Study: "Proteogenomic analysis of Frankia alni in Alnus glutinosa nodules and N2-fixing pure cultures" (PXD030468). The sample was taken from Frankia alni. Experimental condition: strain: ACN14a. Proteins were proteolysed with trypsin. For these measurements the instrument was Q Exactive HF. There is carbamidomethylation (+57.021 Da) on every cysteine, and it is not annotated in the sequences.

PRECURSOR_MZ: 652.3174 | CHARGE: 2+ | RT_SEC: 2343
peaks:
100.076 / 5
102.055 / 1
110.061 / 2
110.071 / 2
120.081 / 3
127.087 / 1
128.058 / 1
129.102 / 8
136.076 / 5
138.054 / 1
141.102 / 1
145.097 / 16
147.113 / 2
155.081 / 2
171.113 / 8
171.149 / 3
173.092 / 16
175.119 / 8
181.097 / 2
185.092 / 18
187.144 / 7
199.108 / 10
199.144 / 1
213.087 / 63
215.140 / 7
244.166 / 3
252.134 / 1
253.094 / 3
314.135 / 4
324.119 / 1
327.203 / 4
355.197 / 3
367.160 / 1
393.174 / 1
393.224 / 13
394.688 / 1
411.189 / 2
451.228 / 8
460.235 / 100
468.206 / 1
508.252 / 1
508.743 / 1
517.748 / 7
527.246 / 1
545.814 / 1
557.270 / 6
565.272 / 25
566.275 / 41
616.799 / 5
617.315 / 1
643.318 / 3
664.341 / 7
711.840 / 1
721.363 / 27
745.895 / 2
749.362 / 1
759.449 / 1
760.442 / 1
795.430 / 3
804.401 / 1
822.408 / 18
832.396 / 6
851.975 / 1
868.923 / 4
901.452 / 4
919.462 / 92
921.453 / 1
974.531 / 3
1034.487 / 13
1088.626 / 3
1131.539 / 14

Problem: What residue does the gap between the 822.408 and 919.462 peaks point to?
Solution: The gap amounts to 97.054; the matching residue is proline (P) at residue mass 97.053.

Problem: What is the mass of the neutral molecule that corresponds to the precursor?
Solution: Evaluating 2 × (m/z − 1.00728) gives 1302.620 Da.

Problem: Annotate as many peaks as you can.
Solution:
ion	m/z
y1 +R	175.119
y3 +AF	393.224
y4 +D	508.252
y5 +G	565.272
y6 +V	664.341
y7 +G	721.363
y8 +T	822.408
y9 +P	919.462
y9^2	460.235
y10 +D	1034.487
y10^2	517.748
y11 +P	1131.539
y11^2	566.275
y12^2 +T	616.799
b2 +AT	173.092
y8-H2O	804.401
y9-H2O	901.452
y9-H2O^2	451.228
y10-H2O^2	508.743
y11-H2O^2	557.270
b2-H2O	155.081
b3-H2O	252.134
b4-H2O	367.160
a2	145.097
p-H2O^2	643.318
internal-TP-CO	171.113
internal-TP-H2O	181.097
internal-PD-CO	185.092
internal-TP	199.108
internal-PD	213.087
internal-TPD	314.135
internal-PTGV	355.197
internal-TPDP	411.189
internal-PDPTG	468.206
internal-PTGVGD	527.246
Imm-F	120.081

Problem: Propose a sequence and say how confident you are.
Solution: ATPDPTGVGDAFR (confidence 99%)